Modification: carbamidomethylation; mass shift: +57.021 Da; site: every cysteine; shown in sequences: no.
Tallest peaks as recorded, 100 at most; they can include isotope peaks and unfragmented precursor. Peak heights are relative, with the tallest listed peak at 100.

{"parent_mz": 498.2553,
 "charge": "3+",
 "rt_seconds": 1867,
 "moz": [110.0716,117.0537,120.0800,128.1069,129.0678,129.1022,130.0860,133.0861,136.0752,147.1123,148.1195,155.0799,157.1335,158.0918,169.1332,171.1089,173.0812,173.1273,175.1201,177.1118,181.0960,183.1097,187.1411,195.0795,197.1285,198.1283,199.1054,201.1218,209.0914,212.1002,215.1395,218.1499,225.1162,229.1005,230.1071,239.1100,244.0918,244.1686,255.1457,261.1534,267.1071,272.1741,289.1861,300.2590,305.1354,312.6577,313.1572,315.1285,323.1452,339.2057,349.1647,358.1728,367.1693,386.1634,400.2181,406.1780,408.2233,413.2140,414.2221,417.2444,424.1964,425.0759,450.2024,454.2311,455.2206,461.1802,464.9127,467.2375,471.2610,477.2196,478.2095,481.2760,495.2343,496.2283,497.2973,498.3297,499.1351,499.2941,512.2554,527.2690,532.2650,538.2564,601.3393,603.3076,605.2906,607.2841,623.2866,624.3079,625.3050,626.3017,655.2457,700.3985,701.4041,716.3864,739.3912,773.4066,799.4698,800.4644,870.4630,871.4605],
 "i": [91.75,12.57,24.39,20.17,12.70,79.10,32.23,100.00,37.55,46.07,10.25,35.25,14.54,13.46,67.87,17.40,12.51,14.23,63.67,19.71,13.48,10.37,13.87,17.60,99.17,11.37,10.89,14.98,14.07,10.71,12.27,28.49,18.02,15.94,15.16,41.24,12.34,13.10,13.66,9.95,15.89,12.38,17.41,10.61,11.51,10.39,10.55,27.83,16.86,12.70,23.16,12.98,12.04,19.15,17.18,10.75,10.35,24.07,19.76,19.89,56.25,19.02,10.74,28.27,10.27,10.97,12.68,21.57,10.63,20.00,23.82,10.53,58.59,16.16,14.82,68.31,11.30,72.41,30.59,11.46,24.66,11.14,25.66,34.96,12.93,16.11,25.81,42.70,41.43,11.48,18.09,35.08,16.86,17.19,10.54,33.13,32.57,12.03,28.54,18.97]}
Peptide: HTQGAQPGLADQAAK, 99%
Calculated mass: 1491.7430 Da | Cleavages seen: 13 of 14 | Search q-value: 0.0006 | Source protein: SRC kinase signaling inhibitor 1 (Srcin1, Q9QWI6) | Taxon: Mus musculus | Neutral mass: 1491.744 Da | Order not fixed by the main ion series: H1-T2
Annotated peaks:
  110.0716 imm H
  129.1022 y1-H2O
  495.2343 b5
  424.1964 b4
  147.1123 y1
  239.1100 b2
  603.3076 y6
  773.4066 y8
  130.0860 y1-NH3
  870.4630 y9
  218.1499 y2
  454.2311 int(PGLAD)
  315.1285 int(ADQ)
  623.2866 b6
  532.2650 y5
  478.2095 b5-NH3
  349.1647 b3-H2O
  467.2375 a5
  477.2196 b5-H2O
  417.2444 y4
  386.1634 int(ADQA)
  871.4605 y9 isotope
  289.1861 y3
  716.3864 y7
  400.2181 y4-NH3
  201.1218 y2-NH3
  358.1728 int(TQGA)
  605.2906 b6-H2O
  367.1693 b3
  406.1780 b4-H2O

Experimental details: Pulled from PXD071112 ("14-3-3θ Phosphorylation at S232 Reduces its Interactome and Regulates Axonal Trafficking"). The sample under study is from Mus musculus. Conditions of this sample: material: cerebral cortex; genotype: Cre control; sex: female; time: 3 months of age; extract: anti-14-3-3θ immunoprecipitation. Protease: trypsin. MS2 spectra: HCD, acquired on LTQ Orbitrap Velos.